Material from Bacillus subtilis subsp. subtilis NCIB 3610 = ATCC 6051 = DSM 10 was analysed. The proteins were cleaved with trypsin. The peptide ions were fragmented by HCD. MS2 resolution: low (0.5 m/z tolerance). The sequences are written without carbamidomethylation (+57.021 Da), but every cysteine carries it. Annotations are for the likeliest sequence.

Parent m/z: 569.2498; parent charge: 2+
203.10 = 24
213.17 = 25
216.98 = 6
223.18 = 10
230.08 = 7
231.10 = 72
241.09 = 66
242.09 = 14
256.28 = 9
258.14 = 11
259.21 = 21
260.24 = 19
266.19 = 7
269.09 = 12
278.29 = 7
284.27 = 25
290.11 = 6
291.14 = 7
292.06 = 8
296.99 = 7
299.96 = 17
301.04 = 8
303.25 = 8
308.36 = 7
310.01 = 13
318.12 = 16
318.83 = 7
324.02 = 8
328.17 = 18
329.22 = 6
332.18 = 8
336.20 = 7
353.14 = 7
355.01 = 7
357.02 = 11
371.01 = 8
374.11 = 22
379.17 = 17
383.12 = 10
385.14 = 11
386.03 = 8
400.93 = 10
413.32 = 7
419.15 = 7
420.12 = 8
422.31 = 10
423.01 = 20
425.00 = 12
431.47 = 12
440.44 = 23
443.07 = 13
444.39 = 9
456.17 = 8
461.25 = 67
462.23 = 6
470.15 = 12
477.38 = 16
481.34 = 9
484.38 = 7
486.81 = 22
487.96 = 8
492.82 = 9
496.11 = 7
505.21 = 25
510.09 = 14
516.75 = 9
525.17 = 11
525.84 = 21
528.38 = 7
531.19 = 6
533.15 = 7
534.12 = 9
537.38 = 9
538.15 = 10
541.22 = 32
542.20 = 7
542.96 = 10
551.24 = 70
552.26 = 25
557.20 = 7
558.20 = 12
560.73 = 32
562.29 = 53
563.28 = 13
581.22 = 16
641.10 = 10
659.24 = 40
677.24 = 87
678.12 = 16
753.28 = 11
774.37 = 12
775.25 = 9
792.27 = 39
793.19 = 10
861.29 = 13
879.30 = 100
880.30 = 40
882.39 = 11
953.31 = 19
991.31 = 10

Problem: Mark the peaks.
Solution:
  374.11 y3
  562.29 y5
  792.27 y7
  879.30 y8
  259.21 b2
  991.31 b9
  241.09 b2-H2O
  328.17 b3-H2O
  443.07 b4-H2O
  558.20 b5-H2O
  659.24 b6-H2O
  231.10 a2
  318.12 a3
  461.25 y4 or b4
  677.24 y6 or b6
  861.29 b8-NH3 or y8-H2O
  563.28 y5 M+1
  793.19 y7 M+1
  880.30 y8 M+1

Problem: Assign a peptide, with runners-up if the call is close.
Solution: {"EESDDTSNLK": "confident, 99%"}

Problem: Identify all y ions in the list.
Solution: y3, y5, y7 and y8.

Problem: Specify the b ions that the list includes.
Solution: b2 and b9.

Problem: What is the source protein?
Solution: Chitosanase (csn, O07921), residues 117 to 126.

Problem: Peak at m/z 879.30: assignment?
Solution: Identity of m/z 879.30: y8 - the last 8 residues (SDDTSNLK), charge 1+.